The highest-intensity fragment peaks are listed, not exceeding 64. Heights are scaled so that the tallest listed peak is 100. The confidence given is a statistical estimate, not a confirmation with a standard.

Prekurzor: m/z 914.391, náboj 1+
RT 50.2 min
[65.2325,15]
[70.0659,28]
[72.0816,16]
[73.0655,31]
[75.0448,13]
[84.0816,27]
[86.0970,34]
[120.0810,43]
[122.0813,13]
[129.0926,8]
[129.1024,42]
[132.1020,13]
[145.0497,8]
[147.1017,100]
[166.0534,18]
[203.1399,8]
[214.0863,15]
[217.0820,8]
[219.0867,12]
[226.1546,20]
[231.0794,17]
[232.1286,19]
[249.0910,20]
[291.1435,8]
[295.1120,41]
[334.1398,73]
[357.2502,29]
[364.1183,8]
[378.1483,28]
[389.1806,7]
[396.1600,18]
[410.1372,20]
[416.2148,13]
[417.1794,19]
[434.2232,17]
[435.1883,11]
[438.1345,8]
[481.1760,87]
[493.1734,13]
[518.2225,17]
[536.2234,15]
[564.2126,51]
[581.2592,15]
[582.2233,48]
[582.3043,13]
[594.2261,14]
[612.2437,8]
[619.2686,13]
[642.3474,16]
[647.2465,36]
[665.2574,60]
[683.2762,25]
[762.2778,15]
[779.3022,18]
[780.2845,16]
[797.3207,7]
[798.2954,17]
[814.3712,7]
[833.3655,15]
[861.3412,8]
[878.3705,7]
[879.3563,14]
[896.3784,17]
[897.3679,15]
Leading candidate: ADFM[Oxidation]TTNV (high)
Modifications: oxidation on M4; Elemental formula: C38H59N9O15S; Intensity explained: 46%; Organism: Homo sapiens; Order taken from the database: A1-F3
Fragment ions: 481.1760 (b4), 334.1398 (b3), 665.2574 (b6-H2O), 564.2126 (b5-H2O), 582.2233 (b5), 120.0810 (imm F), 378.1483 (FM[Oxidation]T-H2O internal), 683.2762 (b6), 410.1372 (DFM[Oxidation] internal), 232.1286 (y2), 417.1794 (b4-CH4SO), 396.1600 (FM[Oxidation]T internal), 779.3022 (b7-H2O), 518.2225 (b5-CH4SO), 434.2232 (y4), 896.3784 (p-H2O), 72.0816 (imm V), 780.2845 (b7-NH3), 581.2592 (y5), 897.3679 (p-NH3), 416.2148 (y4-H2O), 619.2686 (b6-CH4SO), 797.3207 (b7)

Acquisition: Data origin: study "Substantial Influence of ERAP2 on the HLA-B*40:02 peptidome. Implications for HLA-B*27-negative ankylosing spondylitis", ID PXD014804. The sample material stems from Homo sapiens. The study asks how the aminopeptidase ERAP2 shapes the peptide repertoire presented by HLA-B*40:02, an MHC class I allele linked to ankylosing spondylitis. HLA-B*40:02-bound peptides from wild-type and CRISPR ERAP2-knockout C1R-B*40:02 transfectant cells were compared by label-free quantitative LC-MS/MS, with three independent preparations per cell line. Sample conditions: strain: HMy2.C1R transfected with HLA-B*40:02; material: B lymphoblastoid cells; extract: HLA class I-bound peptides (W6/32 immunoaffinity, acid elution). There was no protease digestion in this experiment. Instrument: Q Exactive, HCD.